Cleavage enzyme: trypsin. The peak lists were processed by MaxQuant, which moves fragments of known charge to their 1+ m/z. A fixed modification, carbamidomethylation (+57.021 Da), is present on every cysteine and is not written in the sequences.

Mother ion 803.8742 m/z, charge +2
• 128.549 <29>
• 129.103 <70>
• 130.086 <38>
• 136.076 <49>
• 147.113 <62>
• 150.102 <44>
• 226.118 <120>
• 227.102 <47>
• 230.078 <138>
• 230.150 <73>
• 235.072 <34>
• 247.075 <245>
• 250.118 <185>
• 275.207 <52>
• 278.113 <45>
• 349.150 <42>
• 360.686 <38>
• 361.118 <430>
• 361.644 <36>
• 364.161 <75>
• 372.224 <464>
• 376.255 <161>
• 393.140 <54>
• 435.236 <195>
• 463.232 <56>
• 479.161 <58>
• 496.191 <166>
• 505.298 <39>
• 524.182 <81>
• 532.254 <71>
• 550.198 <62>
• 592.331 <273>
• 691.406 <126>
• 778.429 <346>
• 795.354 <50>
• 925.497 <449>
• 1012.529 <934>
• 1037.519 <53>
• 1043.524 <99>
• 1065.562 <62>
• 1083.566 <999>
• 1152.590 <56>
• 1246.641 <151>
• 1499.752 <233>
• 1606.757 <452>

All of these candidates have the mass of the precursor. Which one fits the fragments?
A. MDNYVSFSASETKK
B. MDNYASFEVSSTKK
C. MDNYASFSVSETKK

The answer is C.

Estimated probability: 99%
Assigned peaks: y1-H2O = 129.103, y1-NH3 = 130.086, Y immonium = 136.076, y1 = 147.113, int(DN) = 230.078, int(TK) = 230.150, b2 = 247.075, int(NY-CO) = 250.118, y2 = 275.207, int(NY) = 278.113, int(NYA) = 349.150, b3 = 361.118, y3 = 376.255, int(DNY) = 393.140, y4 = 505.298, b4 = 524.182, y5 = 592.331, y6 = 691.406, y7 = 778.429, precursor-NH3(2+) = 795.354, y8 = 925.497, y9 = 1012.529, y10-H2O = 1065.562, y10 = 1083.566, y11 = 1246.641